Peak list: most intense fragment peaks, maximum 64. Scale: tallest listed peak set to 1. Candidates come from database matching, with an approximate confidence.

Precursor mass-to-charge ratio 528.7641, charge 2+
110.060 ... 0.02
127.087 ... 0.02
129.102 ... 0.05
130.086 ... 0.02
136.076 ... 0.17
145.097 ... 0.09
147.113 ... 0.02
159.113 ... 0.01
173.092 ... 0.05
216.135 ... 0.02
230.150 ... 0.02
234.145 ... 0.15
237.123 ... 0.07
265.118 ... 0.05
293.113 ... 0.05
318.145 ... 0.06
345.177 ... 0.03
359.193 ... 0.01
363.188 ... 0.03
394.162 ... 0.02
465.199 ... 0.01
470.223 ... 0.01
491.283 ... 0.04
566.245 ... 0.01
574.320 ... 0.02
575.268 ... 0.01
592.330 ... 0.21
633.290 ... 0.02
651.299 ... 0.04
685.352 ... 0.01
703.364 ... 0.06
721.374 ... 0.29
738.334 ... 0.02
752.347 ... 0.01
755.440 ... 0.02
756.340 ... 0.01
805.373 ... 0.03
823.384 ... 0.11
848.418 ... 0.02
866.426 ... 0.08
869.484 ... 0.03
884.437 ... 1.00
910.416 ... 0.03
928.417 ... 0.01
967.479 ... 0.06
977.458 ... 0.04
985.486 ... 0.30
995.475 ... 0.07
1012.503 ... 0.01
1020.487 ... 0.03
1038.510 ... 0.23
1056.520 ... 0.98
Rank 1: ATYETKESK
Reliability: 0.99
Could also be: none
Modified residues: none | Chemical formula: C45H73N11O18 | Monoisotopic mass: 1055.5135 Da | Precursor mass error: +0.1 ppm | Explained intensity: 86% | Bonds covered: 8 of 8 | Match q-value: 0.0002 | Residues the ladder does not order: none
Fragment ions: 129.102 -> y1-H2O, 130.086 -> y1-NH3, 136.076 -> Imm-Y, 145.097 -> a2, 147.113 -> y1, 173.092 -> b2, 216.135 -> y2-H2O, 230.150 -> int(TK), 234.145 -> y2, 237.123 -> int(TY-CO), 265.118 -> int(TY), 293.113 -> int(YE), 318.145 -> b3-H2O, 345.177 -> y3-H2O, 359.193 -> int(ETK), 363.188 -> y3, 394.162 -> int(TYE), 465.199 -> b4, 491.283 -> y4, 566.245 -> b5, 574.320 -> y5-H2O, 592.330 -> y5, 703.364 -> y6-H2O, 721.374 -> y6, 805.373 -> b7-H2O, 823.384 -> b7, 866.426 -> y7-H2O, 884.437 -> y7, 910.416 -> b8, 967.479 -> y8-H2O, 985.486 -> y8, 1056.520 -> p

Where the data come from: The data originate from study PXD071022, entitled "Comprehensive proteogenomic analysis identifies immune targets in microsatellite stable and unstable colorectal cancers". Source organism: Homo sapiens. Conditions of this sample: material: primary tumor tissue (colon); clinical group: colorectal adenocarcinoma; extract: HLA class I peptides (W6/32 immunoprecipitation). The analysis was done without digesting the sample with a protease. For these measurements the instrument was Orbitrap Ascend.